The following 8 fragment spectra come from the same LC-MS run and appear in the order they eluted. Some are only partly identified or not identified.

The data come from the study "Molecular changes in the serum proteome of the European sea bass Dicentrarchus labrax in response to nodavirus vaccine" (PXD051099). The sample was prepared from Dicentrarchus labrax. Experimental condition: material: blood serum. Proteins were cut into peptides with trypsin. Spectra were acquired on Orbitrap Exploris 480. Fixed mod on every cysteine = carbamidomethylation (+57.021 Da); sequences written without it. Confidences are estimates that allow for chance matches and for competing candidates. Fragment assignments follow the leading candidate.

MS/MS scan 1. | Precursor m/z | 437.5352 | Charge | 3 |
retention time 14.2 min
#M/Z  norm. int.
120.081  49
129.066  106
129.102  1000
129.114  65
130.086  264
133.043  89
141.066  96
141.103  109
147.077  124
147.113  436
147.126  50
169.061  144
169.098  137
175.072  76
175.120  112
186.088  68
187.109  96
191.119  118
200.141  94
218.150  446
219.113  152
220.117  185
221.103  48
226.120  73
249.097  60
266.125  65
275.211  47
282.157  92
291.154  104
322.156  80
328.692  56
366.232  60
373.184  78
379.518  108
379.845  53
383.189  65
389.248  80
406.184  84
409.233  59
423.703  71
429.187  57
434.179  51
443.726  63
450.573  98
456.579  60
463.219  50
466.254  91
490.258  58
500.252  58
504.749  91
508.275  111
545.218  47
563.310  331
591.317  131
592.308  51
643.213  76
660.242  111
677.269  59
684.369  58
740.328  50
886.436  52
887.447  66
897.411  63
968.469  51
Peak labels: 175.120: y1 +R, 409.233: y3 +PH, 466.254: y4 +G, 563.310: y5 +P, 282.157: y5^2, 897.411: y8 +SSC, 379.518: y11^3 +PAA, 175.072: b2 +SS, 147.077: a2, 129.114: R immonium, 133.043: C(cam) immonium
First choice: SSPAASSCPGPHR (confidence 0.90)
Matched intensity: 17%

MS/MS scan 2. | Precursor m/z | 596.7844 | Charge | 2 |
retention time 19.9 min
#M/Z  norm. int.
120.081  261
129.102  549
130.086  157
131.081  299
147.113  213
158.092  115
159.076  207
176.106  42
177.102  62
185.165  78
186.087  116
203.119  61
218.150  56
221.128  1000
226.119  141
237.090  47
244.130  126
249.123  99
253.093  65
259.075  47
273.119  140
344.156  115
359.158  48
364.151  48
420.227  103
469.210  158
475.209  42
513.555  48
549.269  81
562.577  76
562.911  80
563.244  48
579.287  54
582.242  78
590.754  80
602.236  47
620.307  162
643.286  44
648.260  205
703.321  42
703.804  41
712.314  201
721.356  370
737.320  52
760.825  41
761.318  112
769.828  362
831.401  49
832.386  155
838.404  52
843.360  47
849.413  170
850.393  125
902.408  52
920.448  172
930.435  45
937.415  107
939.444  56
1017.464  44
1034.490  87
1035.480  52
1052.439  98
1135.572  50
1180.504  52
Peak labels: 147.113: y1 +K, 420.227: y3 +CL, 549.269: y4 +E, 620.307: y5 +A, 721.356: y6 +T, 849.413: y7 +Q, 920.448: y8 +A, 1034.490: y9 +N, 159.076: b2 +SA, 273.119: b3 +N, 344.156: b4 +A, 129.102: y1-H2O, 130.086: y1-NH3, 831.401: y7-H2O, 832.386: y7-NH3, 1017.464: y9-NH3, 131.081: a2
First choice: SANAQTAECLK (confidence 0.99)
Matched intensity: 38%; Protein: Uncharacterized protein (LOC127358080, A0A8C4EN34); Protein positions: 181-191; Protein's organism: Dicentrarchus labrax

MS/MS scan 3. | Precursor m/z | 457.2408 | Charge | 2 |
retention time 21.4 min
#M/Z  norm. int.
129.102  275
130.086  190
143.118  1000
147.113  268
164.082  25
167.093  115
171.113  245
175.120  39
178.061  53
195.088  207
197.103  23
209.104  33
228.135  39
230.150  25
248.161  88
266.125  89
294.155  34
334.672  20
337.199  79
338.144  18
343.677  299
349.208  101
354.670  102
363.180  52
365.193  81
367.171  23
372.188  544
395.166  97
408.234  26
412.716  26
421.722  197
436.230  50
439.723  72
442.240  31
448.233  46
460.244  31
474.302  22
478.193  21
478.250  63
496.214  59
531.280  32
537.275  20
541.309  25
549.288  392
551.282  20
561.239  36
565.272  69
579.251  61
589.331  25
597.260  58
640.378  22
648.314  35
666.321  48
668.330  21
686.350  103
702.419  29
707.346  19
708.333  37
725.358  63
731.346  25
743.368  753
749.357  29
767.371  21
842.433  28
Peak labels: 147.113: y1 +K, 248.161: y2 +T, 666.321: b5, 767.371: b6 +T, 129.102: y1-H2O, 130.086: y1-NH3, 230.150: y2-H2O, 648.314: b5-H2O, 749.357: b6-H2O, 448.233: precursor-H2O^2
First choice: KNFEFTK (confidence 0.35); else KTDHSPTK (confidence 0.10)
More than one peptide fits the precursor and some of the fragments.

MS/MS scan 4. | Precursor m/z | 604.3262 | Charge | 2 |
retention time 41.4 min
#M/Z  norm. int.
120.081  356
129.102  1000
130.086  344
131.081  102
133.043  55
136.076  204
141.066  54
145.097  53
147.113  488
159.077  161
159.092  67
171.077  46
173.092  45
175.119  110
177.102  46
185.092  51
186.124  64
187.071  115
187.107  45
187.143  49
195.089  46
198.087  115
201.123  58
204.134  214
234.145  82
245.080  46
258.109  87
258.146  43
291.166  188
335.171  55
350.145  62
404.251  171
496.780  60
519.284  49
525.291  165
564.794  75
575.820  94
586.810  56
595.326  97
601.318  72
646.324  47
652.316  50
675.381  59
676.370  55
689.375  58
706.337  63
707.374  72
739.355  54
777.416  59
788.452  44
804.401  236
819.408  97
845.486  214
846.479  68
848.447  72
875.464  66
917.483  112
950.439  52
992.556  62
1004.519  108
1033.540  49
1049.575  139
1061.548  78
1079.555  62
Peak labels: 147.113: y1 +K, 204.134: y2 +G, 291.166: y3 +S, 404.251: y4 +L, 519.284: y5 +D, 675.381: y6 +R, 845.486: y8 +GI, 992.556: y9 +F, 496.780: y9^2, 1049.575: y10 +G, 525.291: y10^2, 575.820: y11^2 +T, 159.077: b2 +GT, 689.375: b7, 804.401: b8 +D, 917.483: b9 +L, 1004.519: b10 +S, 1061.548: b11 +G, 129.102: y1-H2O, 130.086: y1-NH3, 186.124: y2-H2O, 187.107: y2-NH3, 141.066: b2-H2O, 198.087: b3-H2O, 131.081: a2, 1033.540: a11, 595.326: precursor-H2O^2, 201.123: LS internal, 258.146: LSG internal, 120.081: F immonium
First choice: GTGFGIRDLSGK (confidence 0.99)
Matched intensity: 69%

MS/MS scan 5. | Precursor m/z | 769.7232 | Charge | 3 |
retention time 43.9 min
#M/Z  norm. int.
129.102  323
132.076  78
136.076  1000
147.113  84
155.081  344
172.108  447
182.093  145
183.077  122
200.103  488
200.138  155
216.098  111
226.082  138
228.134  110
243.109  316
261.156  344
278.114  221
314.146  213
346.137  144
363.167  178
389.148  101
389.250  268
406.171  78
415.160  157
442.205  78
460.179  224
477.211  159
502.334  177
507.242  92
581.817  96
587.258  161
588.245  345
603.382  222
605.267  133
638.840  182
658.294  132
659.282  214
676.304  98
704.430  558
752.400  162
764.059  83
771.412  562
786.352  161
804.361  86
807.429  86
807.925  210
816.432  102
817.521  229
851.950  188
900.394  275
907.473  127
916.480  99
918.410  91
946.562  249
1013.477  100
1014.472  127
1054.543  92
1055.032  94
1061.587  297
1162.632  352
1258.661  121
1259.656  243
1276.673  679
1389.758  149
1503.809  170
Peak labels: 147.113: y1 +K, 261.156: y2 +N, 389.250: y3 +K, 502.334: y4 +L, 603.382: y5 +T, 704.430: y6 +T, 817.521: y7 +I, 946.562: y8 +E, 1061.587: y9 +D, 1162.632: y10 +T, 581.817: y10^2, 1276.673: y11 +N, 638.840: y11^2, 1389.758: y12 +I, 1503.809: y13 +N, 752.400: y13^2, 816.432: y14^2 +Q, 851.950: y15^2 +A, 1054.543: y18^2 +YNQ, 200.103: b2 +QA, 363.167: b3 +Y, 477.211: b4 +N, 605.267: b5 +Q, 676.304: b6 +A, 804.361: b7 +Q, 918.410: b8 +N, 129.102: y1-H2O, 1258.661: y11-H2O, 1259.656: y11-NH3, 807.429: y14-H2O^2, 807.925: y14-NH3^2, 907.473: y16-NH3^2, 182.093: b2-H2O, 183.077: b2-NH3, 346.137: b3-NH3, 460.179: b4-NH3, 587.258: b5-H2O, 588.245: b5-NH3, 658.294: b6-H2O, 659.282: b6-NH3, 786.352: b7-H2O, 900.394: b8-H2O, 1013.477: b9-H2O, 1014.472: b9-NH3, 172.108: a2, 200.138: NI-CO internal, 216.098: NT internal, 228.134: NI internal, 243.109: NQ internal, 278.114: YN internal, 314.146: NQA internal, 406.171: YNQ internal, 442.205: NQAQ internal, 136.076: Y immonium
First choice: QAYNQAQNINTDEITTLKNK (confidence 0.99)
Matched intensity: 87%; Protein: Apolipoprotein A-I (LOC127362115, A0A8P4GDQ8); Protein positions: 218-237; Protein's organism: Dicentrarchus labrax

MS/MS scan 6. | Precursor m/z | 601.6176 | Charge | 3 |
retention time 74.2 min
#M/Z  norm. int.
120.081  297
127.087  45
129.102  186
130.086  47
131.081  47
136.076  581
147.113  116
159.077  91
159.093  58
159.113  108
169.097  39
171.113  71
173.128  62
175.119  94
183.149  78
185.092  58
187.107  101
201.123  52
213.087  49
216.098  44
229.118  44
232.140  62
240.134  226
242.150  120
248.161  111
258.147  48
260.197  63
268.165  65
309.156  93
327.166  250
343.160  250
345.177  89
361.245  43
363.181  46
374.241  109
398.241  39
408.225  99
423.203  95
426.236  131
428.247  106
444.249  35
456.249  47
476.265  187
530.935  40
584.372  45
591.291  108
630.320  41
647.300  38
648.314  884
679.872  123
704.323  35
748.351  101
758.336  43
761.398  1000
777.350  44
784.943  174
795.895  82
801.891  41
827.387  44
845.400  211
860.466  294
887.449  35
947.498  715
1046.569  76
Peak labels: 147.113: y1 +K, 647.300: y5, 748.351: y6 +T, 845.400: y7 +P, 423.203: y7^2, 648.314: b5, 129.102: y1-H2O, 130.086: y1-NH3, 258.147: y2-NH3, 827.387: y7-H2O, 120.081: F immonium, 136.076: Y immonium, 159.093: W immonium
First choice: QAWVYFYPTEDQQK (confidence 0.90)
Matched intensity: 31%; Protein: Inter-alpha-trypsin inhibitor heavy chain 3b, tandem duplicate 1 (LOC127372346, A0A8P4KPX1); Protein positions: 204-217; Protein's organism: Dicentrarchus labrax

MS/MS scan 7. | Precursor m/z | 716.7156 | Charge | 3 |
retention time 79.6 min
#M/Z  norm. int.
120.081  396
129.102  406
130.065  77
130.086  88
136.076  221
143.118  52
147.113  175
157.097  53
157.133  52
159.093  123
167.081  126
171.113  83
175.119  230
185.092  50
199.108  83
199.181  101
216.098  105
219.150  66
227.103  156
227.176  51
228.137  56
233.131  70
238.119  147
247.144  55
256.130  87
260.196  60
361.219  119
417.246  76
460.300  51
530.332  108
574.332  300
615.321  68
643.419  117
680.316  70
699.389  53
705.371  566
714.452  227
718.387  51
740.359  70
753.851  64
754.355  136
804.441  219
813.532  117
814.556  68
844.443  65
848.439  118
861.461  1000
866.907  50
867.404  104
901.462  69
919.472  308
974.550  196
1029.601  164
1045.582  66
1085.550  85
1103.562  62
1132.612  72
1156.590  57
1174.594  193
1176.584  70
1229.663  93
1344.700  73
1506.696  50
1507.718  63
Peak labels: 175.119: y1 +R, 361.219: y3 +SV, 574.332: y5 +NV, 705.371: y6 +M, 804.441: y7 +V, 861.461: y8 +G, 974.550: y9 +L, 1045.582: y10 +A, 1132.612: y11 +S, 1229.663: y12 +P, 848.439: b7, 919.472: b8 +A, 1103.562: b10 +PS, 1174.594: b11 +A, 1344.700: b13 +LG, 844.443: y8-NH3, 699.389: b6-H2O, 901.462: b8-H2O, 1085.550: b10-H2O, 1156.590: b11-H2O, 129.102: GV-CO internal, 143.118: LG-CO internal, 157.097: GV internal, 167.081: PS-H2O internal, 171.113: LG internal, 185.092: PS internal, 238.119: APS-H2O internal, 256.130: APS internal, 159.093: W immonium
First choice: KTLSWTMAPSALGVMNVSVR (confidence 0.99)
Matched intensity: 59%

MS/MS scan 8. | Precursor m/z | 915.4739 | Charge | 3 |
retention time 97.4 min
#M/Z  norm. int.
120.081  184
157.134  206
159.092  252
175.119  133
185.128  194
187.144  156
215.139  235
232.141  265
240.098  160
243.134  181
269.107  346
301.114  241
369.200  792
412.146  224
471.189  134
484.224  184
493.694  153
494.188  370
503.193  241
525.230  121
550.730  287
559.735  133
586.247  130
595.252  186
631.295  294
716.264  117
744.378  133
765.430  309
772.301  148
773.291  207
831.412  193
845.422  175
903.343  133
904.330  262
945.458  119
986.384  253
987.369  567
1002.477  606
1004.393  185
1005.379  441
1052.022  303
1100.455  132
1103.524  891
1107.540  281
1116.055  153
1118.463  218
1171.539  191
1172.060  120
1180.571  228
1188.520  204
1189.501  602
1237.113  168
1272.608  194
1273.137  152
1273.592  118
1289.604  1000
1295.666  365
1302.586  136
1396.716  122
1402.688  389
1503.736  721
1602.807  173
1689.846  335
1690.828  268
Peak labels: 175.119: y1 +R, 1295.666: y11, 1396.716: y12 +T, 765.430: b6, 120.081: F immonium
First choice: KVNFYIPPM(ox)EITPSDMTYLILSR (confidence 0.60)